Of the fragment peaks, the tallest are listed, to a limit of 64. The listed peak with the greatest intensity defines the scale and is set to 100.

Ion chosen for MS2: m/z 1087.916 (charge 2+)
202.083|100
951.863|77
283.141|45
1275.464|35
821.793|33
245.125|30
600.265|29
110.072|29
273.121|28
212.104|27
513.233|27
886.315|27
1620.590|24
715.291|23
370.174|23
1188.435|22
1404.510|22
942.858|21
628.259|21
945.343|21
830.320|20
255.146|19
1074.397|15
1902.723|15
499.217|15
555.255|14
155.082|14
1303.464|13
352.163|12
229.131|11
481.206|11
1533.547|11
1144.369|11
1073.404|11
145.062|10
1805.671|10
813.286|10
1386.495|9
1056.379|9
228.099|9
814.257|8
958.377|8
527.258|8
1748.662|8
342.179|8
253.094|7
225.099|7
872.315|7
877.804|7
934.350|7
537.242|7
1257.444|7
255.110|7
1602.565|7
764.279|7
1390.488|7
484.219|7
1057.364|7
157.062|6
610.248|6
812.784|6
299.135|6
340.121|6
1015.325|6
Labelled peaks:
ion	m/z
y(4)	513.233
y(5)	600.265
y(6)	715.291
y(7)	830.320
y(8)	945.343
y(9)	1074.397
y(10)	1188.435
y(11)	1275.464
y(12)	1404.510
y(13)	1533.547
y(14)	1620.590
y(17)	1805.671
y(18)	1902.723
y(18)^2+	951.863
b(2)	145.062
b(3)	202.083
b(4)	273.121
b(5)	370.174
b(7)	484.219
b(8)	555.255
y(9)-18	1056.379
y(11)-18	1257.444
y(12)-18	1386.495
y(14)-18	1602.565
y(18)-18^2+	942.858
b(4)-18	255.110
b(5)-18	352.163
b(8)-18	537.242
a(4)	245.125
a(5)	342.179
a(8)	527.258
PG internal	155.082
PGG internal	212.104
SH internal	225.099
HD internal	253.094
GGAP internal	283.141
PGGASE internal	499.217
immonium H	110.072
Candidate peptides:
* SGGAPGGASEESNEDDDSHDEL (0.99)
Mods: none
Molecular formula: C83H123N25O44
Theoretical neutral mass: 2173.8156 Da
Backbone bonds with an ion: 16 of 21
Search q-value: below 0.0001
Precursor neutral mass: 2173.817 Da
Order not shown by the fragments: S1-G2, H19-L22

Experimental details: Digest: trypsin. These are HCD spectra.